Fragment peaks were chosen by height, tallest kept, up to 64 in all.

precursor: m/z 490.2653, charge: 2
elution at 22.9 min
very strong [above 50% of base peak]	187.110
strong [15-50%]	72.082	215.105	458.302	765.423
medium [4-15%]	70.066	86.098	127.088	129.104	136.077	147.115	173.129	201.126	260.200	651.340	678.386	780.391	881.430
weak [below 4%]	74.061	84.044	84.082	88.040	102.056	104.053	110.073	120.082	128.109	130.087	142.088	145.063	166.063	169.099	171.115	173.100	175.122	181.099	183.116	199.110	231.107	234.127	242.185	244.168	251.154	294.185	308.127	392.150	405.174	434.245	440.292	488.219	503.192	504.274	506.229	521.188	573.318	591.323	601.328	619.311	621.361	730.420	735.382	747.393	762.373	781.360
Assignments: [(70.07, "immonium P"), (72.08, "immonium V"), (74.06, "immonium T"), (84.08, "immonium K-NH3"), (86.10, "immonium L/I"), (88.04, "a1"), (129.10, "y1-H2O"), (130.09, "y1-NH3"), (136.08, "immonium Y"), (145.06, "int. SG"), (147.12, "y1"), (171.12, "int. PT-CO"), (181.10, "int. PT-H2O"), (187.11, "a2"), (199.11, "int. PT"), (215.11, "b2"), (260.20, "y2"), (308.13, "int. SGY"), (440.29, "y4-H2O"), (458.30, "y4"), (621.36, "y5"), (678.39, "y6"), (765.42, "y7")]
Putative peptide: DVSGYPTIK (prob. 0.50) or DVSGYPTLK (prob. 0.50)
Leucine and isoleucine cannot be told apart here.
Precursor neutral mass: 978.516 Da

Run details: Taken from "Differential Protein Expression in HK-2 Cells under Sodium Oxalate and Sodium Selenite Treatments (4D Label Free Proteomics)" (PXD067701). Species of origin: Homo sapiens. Protease for the digest: trypsin. The spectra come from Q Exactive, and fragmentation was by HCD.